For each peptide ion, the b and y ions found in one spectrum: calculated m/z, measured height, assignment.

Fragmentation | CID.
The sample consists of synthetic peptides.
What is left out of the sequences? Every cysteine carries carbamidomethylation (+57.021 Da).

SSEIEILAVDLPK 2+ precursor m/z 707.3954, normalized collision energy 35
(244.166 23.29) [y2];
(304.114 7.67) [b3];
(357.250 26.90) [y3];
(417.198 10.33) [b4];
(434.779 0.13) [y8²⁺];
(472.277 60.84) [y4];
(546.241 17.60) [b5];
(555.842 0.65) [y10²⁺];
(571.345 62.60) [y5];
(620.363 5.69) [y11²⁺];
(642.382 100.00) [y6];
(659.325 37.74) [b6];
(755.466 73.34) [y7];
(772.409 51.90) [b7];
(843.446 44.51) [b8];
(868.550 40.09) [y8];
(942.514 57.86) [b9];
(997.593 53.56) [y9];
(1057.541 38.72) [b10];
(1110.677 14.90) [y10];
(1170.625 51.03) [b11];
(1239.719 2.28) [y11];
(1267.678 2.43) [b12];
(1326.751 0.11) [y12]

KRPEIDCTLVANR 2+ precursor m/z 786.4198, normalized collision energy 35
(285.203 12.82) [b2];
(289.162 3.28) [y2];
(337.203 2.51) [y6²⁺];
(360.199 3.08) [y3];
(370.208 1.72) [b6²⁺];
(382.256 0.98) [b3];
(417.219 0.89) [y7²⁺];
(450.224 20.98) [b7²⁺];
(459.267 5.36) [y4];
(511.299 9.78) [b4];
(531.274 1.43) [y9²⁺];
(557.290 1.86) [b9²⁺];
(572.352 4.81) [y5];
(606.824 3.07) [b10²⁺];
(624.383 5.16) [b5];
(642.342 4.90) [b11²⁺];
(644.322 5.62) [y11²⁺];
(673.399 6.67) [y6];
(699.364 3.85) [b12²⁺];
(722.372 52.59) [y12²⁺];
(739.410 86.62) [b6];
(833.430 100.00) [y7];
(899.440 2.36) [b7];
(948.457 12.34) [y8];
(1000.488 2.91) [b8];
(1061.541 18.84) [y9];
(1113.572 8.29) [b9];
(1190.583 2.31) [y10];
(1212.641 6.44) [b10];
(1283.678 6.51) [b11];
(1287.636 79.88) [y11];
(1397.721 12.93) [b12];
(1443.737 25.39) [y12]

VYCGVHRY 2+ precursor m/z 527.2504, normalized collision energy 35
(182.081 3.07) [y1];
(263.139 17.50) [b2];
(287.658 1.06) [y4²⁺];
(316.169 0.39) [y5²⁺];
(338.182 36.65) [y2];
(396.185 100.00) [y6²⁺];
(423.170 34.62) [b3];
(436.713 72.51) [b7²⁺];
(475.241 64.84) [y3];
(477.716 91.55) [y7²⁺];
(480.191 11.98) [b4];
(574.310 8.18) [y4];
(579.260 11.38) [b5];
(631.331 79.88) [y5];
(716.318 21.04) [b6];
(791.362 93.36) [y6];
(872.420 3.35) [b7];
(954.425 3.04) [y7]

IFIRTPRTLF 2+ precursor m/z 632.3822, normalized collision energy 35
(261.160 27.64) [b2];
(279.170 6.25) [y2];
(316.200 1.22) [b5²⁺];
(317.190 0.86) [y5²⁺];
(367.713 0.74) [y6²⁺];
(374.244 2.75) [b3];
(380.218 1.06) [y3];
(442.777 55.52) [b7²⁺];
(445.764 6.60) [y7²⁺];
(493.301 43.41) [b8²⁺];
(502.306 29.74) [y8²⁺];
(530.345 32.40) [b4];
(536.319 29.22) [y4];
(549.843 100.00) [b9²⁺];
(575.840 8.13) [y9²⁺];
(633.372 1.61) [y5];
(728.445 2.96) [b6];
(734.420 52.05) [y6];
(884.547 2.46) [b7];
(890.521 2.38) [y7];
(985.594 4.48) [b8];
(1003.605 1.36) [y8];
(1098.678 5.01) [b9]

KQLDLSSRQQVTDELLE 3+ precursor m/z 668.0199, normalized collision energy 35
(243.140 0.74) [b4²⁺];
(257.161 0.12) [b2];
(261.145 4.26) [y2];
(343.198 0.22) [b6²⁺];
(370.245 0.30) [b3];
(374.229 1.10) [y3];
(464.764 0.66) [b8²⁺];
(485.272 1.29) [b4];
(503.271 1.18) [y4];
(528.793 1.14) [b9²⁺];
(592.823 1.90) [b10²⁺];
(598.356 1.05) [b5];
(642.357 8.86) [b11²⁺];
(659.336 8.36) [y11²⁺];
(685.388 0.60) [b6];
(692.881 2.14) [b12²⁺];
(702.852 0.66) [y12²⁺];
(719.346 2.60) [y6];
(750.394 2.75) [b13²⁺];
(759.394 1.52) [y13²⁺];
(772.420 0.62) [b7];
(814.916 17.44) [b14²⁺];
(818.414 1.26) [y7];
(871.458 83.79) [b15²⁺];
(873.449 3.07) [y15²⁺];
(928.000 100.00) [b16²⁺];
(928.521 100.00) [b8];
(937.479 5.84) [y16²⁺];
(946.473 0.78) [y8];
(1056.580 0.64) [b9];
(1074.531 1.13) [y9];
(1184.638 0.02) [b10]

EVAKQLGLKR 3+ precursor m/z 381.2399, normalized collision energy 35
(152.111 0.34) [y2²⁺];
(175.119 4.10) [y1];
(208.653 1.96) [y3²⁺];
(229.118 6.76) [b2];
(237.163 5.64) [y4²⁺];
(278.658 0.22) [b5²⁺];
(293.705 4.18) [y5²⁺];
(300.155 0.39) [b3];
(303.214 6.86) [y2];
(357.735 10.22) [y6²⁺];
(363.711 1.90) [b7²⁺];
(416.298 5.53) [y3];
(420.253 0.11) [b8²⁺];
(421.782 16.26) [y7²⁺];
(428.250 0.36) [b4];
(457.301 100.00) [y8²⁺];
(473.319 15.23) [y4];
(484.300 2.78) [b9²⁺];
(506.835 4.86) [y9²⁺];
(556.309 1.11) [b5];
(586.404 2.04) [y5];
(669.393 0.20) [b6];
(714.462 1.30) [y6];
(726.414 0.38) [b7];
(839.499 0.21) [b8];
(842.557 0.20) [y7]

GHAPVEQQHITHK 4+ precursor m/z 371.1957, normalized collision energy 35
(129.078 2.97) [y3³⁺];
(147.113 0.99) [y1];
(182.092 0.55) [b4²⁺];
(195.088 3.18) [b2];
(212.459 0.16) [y5³⁺];
(231.627 11.49) [b5²⁺];
(255.145 0.14) [y6³⁺];
(266.125 4.75) [b3];
(284.172 1.59) [y2];
(296.148 21.95) [b6²⁺];
(297.831 4.72) [y7³⁺];
(318.185 1.33) [y5²⁺];
(328.826 0.13) [b9³⁺];
(340.846 11.66) [y8³⁺];
(360.177 5.87) [b7²⁺];
(363.178 21.30) [b4];
(366.521 1.74) [b10³⁺];
(382.214 7.86) [y6²⁺];
(385.219 1.81) [y3];
(400.204 0.52) [b11³⁺];
(424.206 2.13) [b8²⁺];
(429.898 3.06) [y11³⁺];
(445.890 0.88) [b12³⁺];
(446.243 65.62) [y7²⁺];
(462.246 24.10) [b5];
(492.736 14.06) [b9²⁺];
(498.303 0.95) [y4];
(510.765 100.00) [y8²⁺];
(549.278 0.10) [b10²⁺];
(560.299 2.52) [y9²⁺];
(591.289 2.57) [b6];
(635.362 0.06) [y5];
(644.344 0.18) [y11²⁺];
(719.347 0.10) [b7]